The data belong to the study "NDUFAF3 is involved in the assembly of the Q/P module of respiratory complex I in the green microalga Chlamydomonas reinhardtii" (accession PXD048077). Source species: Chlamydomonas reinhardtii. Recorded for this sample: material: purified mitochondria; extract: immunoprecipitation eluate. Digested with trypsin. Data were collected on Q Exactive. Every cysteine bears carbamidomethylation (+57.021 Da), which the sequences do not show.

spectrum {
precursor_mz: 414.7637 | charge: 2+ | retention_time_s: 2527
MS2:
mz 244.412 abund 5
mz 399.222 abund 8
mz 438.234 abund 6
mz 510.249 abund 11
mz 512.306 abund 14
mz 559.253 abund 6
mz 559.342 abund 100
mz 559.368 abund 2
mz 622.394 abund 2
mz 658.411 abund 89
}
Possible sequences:
  GIVEIAVK (confidence 50%)
  GLVELAVK (confidence 50%)
I/L variants: identical fragment masses.
Precursor neutral mass: 827.513 Da
Assigned peaks for the leading candidate:
ion	m/z
b4	399.222
b5	512.306
y5	559.342
y6	658.411